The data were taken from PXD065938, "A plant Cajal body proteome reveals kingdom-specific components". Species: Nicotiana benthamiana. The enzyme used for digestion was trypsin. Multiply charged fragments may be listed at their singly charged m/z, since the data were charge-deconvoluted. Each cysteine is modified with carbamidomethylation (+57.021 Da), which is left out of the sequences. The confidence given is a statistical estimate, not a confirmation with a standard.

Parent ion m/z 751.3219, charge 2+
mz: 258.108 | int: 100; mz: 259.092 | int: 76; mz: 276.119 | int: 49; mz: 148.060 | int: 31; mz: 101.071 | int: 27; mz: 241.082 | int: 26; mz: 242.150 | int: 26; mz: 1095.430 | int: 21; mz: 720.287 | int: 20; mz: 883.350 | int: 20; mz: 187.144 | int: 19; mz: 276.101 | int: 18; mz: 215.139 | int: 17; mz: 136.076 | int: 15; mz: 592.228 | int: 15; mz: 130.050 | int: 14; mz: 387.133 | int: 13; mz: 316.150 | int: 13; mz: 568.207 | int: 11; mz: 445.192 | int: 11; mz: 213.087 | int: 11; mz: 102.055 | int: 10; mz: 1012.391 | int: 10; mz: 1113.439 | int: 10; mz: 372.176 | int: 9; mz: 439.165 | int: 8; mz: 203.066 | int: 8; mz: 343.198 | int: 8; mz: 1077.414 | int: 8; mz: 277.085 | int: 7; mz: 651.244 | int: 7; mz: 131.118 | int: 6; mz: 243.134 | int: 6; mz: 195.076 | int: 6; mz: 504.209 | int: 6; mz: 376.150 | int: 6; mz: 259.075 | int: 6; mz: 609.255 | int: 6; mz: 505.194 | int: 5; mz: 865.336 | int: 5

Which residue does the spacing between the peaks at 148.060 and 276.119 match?
The peaks are 128.059 apart, matching glutamine (Q) with residue mass 128.059.

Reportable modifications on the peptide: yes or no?
Yes, the peptide is modified: oxidation on M5.

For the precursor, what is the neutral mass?
1500.629 Da, found by subtracting 1.00728 from the m/z and multiplying the difference by 2.

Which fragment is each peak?
148.060 y1 +E, 276.119 y2 +Q, 203.066 b2 +SD, 316.150 b3 +L, 445.192 b4 +E, 592.228 b5 +M(ox), 720.287 b6 +Q, 883.350 b7 +Y, 1012.391 b8 +E, 1113.439 b9 +T, 130.050 y1-H2O, 258.108 y2-H2O, 259.092 y2-NH3, 372.176 y3-NH3, 865.336 b7-H2O, 1095.430 b9-H2O, 187.144 TL-CO internal, 215.139 TL internal, 242.150 LQ internal, 243.134 LE internal, 259.075 EM(ox)-H2O internal, 276.101 M(ox)Q internal, 277.085 EM(ox) internal, 343.198 TLQ internal, 439.165 M(ox)QY internal, 505.194 DLEM(ox) internal, 568.207 EM(ox)QY internal, 101.071 immonium Q, 102.055 immonium E, 136.076 immonium Y

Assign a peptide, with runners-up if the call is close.
SDLEM(ox)QYETLQE
Estimated confidence: firm, 99%
Not ruled out: -

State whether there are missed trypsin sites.
None were missed.

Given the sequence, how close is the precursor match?
Calculated m/z 751.3218 implies an error of +0.2 ppm.

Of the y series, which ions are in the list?
y1 and y2.